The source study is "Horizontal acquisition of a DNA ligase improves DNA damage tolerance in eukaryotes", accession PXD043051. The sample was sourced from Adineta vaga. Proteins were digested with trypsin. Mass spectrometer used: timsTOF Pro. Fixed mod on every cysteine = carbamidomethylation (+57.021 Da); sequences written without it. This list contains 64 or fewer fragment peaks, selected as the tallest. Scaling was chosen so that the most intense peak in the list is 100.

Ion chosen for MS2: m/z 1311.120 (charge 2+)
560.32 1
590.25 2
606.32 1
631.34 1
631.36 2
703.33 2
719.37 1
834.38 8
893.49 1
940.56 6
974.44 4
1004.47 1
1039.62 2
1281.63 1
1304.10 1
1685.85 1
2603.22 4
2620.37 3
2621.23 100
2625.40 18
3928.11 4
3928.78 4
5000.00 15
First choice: WSDLACQISLDAVQTVMIDENGR
Certainty: tentative
Observed mass: 2620.225 Da
Labelled peaks: 590.25 (y5+); 703.33 (y6+); 834.38 (y7+); 974.44 (b8+); 2621.23 (prec+)